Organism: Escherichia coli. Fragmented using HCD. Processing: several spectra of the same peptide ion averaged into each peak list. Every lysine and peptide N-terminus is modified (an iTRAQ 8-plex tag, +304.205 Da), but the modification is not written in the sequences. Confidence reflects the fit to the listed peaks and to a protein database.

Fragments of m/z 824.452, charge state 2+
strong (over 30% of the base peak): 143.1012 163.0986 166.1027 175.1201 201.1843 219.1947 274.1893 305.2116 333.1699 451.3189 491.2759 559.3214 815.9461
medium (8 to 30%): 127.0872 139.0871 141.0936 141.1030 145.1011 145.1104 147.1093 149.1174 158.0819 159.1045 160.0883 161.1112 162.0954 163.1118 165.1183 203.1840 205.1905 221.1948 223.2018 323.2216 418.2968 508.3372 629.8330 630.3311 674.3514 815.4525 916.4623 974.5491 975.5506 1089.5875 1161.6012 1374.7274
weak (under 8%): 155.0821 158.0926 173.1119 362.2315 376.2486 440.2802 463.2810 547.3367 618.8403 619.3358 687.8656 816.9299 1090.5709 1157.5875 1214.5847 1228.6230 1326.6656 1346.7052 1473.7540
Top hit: IEVGRDDGVEVR, firm
Share of listed intensity explained: 27%; Bond coverage: 6 of 11; Protein: ATP-dependent RNA helicase DeaD (deaD, P0A9P6); Taxon: Escherichia coli
Peak labels: y1 (175.1201), y2 (274.1893), y5 (559.3214), y6 (674.3514), b1 (418.2968), b2 (547.3367), b6 (974.5491), b7 (1089.5875), b10 (1374.7274), b10^2+ (687.8656), y1-NH3 (158.0926), b9-NH3 (1228.6230), p-H2O^2+ (815.4525), p-NH3^2+ (815.9461), tag ion (305.2116), b6 isotope (975.5506)